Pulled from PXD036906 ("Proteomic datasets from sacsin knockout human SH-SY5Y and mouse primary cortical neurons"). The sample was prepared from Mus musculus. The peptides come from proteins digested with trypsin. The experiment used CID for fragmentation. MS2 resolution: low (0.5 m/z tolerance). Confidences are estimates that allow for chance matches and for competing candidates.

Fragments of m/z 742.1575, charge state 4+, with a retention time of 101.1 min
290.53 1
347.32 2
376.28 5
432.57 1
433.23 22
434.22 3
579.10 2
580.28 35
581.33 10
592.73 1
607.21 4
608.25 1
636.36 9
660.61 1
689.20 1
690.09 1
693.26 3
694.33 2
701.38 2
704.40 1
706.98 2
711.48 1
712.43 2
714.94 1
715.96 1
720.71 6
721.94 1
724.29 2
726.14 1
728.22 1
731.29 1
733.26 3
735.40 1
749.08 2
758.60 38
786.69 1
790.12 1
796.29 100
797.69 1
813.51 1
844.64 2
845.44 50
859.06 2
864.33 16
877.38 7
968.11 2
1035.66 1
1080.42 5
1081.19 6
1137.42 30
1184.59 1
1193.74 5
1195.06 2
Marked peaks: 845.44 is y6-H2O, 580.28 is y3, 1137.42 is b19(2+), 433.23 is y2, 581.33 is y3+i, 1193.74 is b20(2+), 1080.42 is b18(2+), 376.28 is y1, 434.22 is y2+i, 693.26 is y4, 347.32 is y4(2+), 968.11 is b15(2+), 694.33 is y4+i
Best hit: [+229.1629]-LYSSTPDLTIQFHSDPAGLIFGK[+229.1629] (0.90)
Modifications: a TMT 6/10/11-plex tag on the N-terminus and a TMT 6/10/11-plex tag on K23 | Monoisotopic mass: 2964.6003 Da | Precursor error: +0.2 ppm | Matched intensity: 43% | Protein: Seizure 6-like protein (Sez6l, Q6P1D5) | Protein positions: 646-668 | Organism: Mus musculus | Observed mass: 2964.601 Da | Residues the ladder does not order: L1-D15, P16-G18